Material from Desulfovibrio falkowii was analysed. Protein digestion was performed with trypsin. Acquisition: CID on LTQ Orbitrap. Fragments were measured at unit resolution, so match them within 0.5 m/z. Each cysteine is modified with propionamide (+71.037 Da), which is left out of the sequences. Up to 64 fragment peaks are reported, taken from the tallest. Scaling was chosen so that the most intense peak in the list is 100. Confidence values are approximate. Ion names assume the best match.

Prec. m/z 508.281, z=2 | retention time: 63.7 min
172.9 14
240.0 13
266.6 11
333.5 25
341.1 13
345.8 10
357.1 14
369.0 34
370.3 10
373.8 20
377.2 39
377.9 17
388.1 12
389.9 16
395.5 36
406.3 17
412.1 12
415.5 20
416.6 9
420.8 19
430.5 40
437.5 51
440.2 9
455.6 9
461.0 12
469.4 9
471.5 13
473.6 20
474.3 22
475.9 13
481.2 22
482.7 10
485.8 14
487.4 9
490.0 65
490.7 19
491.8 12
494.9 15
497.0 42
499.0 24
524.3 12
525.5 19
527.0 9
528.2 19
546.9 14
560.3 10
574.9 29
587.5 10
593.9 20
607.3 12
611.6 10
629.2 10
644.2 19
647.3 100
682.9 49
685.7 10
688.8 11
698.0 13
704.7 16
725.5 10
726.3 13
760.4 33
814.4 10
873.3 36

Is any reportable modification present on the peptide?
Negative.

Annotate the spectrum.
461.0 = y4 | 647.3 = y5 | 760.4 = y6 | 873.3 = y7 | 437.5 = y7^2+ | 369.0 = b4

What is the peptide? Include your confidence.
AALIWQGEK
Reliability: 0.98
Lower-ranked matches: none in contention

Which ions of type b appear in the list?
b4.

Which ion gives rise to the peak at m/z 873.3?
At m/z 873.3: y7, corresponding to the last 7 residues (LIWQGEK), charge 1+.

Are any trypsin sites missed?
None.